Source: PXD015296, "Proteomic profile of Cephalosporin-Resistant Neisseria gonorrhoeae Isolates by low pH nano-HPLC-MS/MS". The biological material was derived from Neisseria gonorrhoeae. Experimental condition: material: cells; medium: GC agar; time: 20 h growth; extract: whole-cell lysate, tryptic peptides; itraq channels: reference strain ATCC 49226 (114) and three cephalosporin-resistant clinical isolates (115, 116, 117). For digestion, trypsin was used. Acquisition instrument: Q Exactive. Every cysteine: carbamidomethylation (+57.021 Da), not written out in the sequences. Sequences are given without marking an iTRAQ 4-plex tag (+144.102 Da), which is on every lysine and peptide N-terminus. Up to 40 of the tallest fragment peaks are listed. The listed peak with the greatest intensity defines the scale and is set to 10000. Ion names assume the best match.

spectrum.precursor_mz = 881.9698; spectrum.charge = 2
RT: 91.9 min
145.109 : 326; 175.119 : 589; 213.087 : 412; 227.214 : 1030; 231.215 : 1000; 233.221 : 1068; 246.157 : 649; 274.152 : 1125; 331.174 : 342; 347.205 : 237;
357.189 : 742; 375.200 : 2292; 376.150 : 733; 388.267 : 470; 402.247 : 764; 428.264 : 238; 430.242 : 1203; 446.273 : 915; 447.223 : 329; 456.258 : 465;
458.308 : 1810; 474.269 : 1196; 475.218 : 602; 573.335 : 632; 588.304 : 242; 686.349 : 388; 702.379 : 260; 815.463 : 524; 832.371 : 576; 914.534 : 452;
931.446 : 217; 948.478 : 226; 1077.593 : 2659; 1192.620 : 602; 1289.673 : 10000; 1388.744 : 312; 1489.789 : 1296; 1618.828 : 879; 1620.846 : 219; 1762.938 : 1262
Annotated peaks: 175.119 -> y1, 246.157 -> y2, 458.308 -> y4, 573.335 -> y5, 702.379 -> y6, 815.463 -> y7, 914.534 -> y8, 1077.593 -> y9, 1192.620 -> y10, 1289.673 -> y11, 1388.744 -> y12, 1489.789 -> y13, 274.152 -> b1, 375.200 -> b2, 474.269 -> b3, 686.349 -> b5, 948.478 -> b7, 588.304 -> y10-NH3^2+, 357.189 -> b2-H2O, 456.258 -> b3-H2O, 347.205 -> a2, 446.273 -> a3, 1762.938 -> p, 213.087 -> int(PD), 376.150 -> int(PDY), 475.218 -> int(VPDY), 145.109 -> cleaved tag
Peptide call: ETVPDYVIEDVLAR, probability 0.99
Modifications: only the fixed ones; Formula: C76[13C]3H127N18[15N]O26; Calculated monoisotopic mass: 1761.9271 Da; Intensity explained: 79%; Bond coverage: 12 of 13; Protein match: Plasmid stable inheritance protein (pemK, A0A1D3FQI9); Residues: 95-108; Species: Neisseria gonorrhoeae; Observed mass: 1761.925 Da; Stretches of unproven order: V11-L12